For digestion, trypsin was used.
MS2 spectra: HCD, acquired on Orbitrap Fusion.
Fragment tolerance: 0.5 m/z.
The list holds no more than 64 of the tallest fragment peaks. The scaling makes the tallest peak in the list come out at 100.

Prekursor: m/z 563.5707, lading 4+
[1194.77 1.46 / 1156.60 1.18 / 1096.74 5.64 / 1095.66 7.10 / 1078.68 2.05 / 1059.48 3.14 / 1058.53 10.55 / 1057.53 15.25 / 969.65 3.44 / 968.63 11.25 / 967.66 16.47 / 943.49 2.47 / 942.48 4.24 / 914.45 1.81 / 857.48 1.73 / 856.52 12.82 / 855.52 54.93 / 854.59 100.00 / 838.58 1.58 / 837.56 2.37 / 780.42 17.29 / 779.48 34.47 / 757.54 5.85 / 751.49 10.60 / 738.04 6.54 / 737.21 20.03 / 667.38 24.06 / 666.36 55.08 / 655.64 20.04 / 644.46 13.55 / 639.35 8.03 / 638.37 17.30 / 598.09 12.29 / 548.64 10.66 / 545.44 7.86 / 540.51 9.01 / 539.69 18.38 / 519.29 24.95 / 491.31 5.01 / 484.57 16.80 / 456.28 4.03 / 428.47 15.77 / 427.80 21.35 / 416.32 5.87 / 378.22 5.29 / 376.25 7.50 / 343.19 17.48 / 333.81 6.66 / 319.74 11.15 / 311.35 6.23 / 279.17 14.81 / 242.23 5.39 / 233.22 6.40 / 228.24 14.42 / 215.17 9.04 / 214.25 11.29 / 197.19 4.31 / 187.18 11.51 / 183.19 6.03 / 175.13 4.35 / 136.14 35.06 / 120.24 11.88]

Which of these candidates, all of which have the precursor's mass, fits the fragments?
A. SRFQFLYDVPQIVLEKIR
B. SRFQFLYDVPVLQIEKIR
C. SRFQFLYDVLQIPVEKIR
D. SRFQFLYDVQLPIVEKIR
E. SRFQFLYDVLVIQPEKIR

Answer D: SRFQFLYDVQLPIVEKIR. Ion types: b and y; matched: 18 for A, 17 for B, 21 for C, 24 for D and 18 for E.

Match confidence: 99%
Identified fragments: imm(F) (120.24), imm(Y) (136.14), y1 (175.13), b5 2+ (333.81), y3 (416.32), y7 2+ (427.80), y8 2+ (484.57), a4 (491.31), b4 (519.29), y4 (545.44), y9 2+ (548.64), y10 2+ (598.09), a5 (638.37), y5 (644.46), y11 2+ or b16 3+ (655.64), b5 (666.36), b5 iso1 (667.38), y12 2+ (737.21), a6 (751.49), y6 (757.54), b6 (779.48), b6 iso1 (780.42), y7-NH3 (837.56), y7-NH3 iso1 (838.58), y7 (854.59), y7 iso1 (855.52), b7 (942.48), b7 iso1 (943.49), y8 (967.66), y8 iso1 (968.63), b8 (1057.53), b8 iso1 (1058.53), y9-NH3 (1078.68), y9 (1095.66), y9 iso1 (1096.74), b9 (1156.60), y10 (1194.77)